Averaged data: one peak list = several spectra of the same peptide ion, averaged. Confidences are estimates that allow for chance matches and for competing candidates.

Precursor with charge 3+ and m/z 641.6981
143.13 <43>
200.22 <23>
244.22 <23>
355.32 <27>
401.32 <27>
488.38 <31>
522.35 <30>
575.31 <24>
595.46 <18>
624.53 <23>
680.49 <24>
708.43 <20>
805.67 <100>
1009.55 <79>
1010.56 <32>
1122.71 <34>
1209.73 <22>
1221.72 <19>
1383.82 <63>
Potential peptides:
1. TLVIISSAELAHEALVEK: strong, 90%
Formula: C86H147N21O28
Theoretical neutral mass: 1922.0724 Da
Order not shown by the fragments: T1-V3, A8-E9, L10-A14, L15-K18
Labelled peaks: 488.38: y4, 522.35: b5-H2O, 805.67: y15 2+, 1009.55: y9, 1010.56: y9 isotope, 1209.73: y11, 1383.82: y13

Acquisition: Sample origin: Zea mays. Peptides were fragmented with HCD. Fragments were measured at unit resolution, so match them within 0.5 m/z.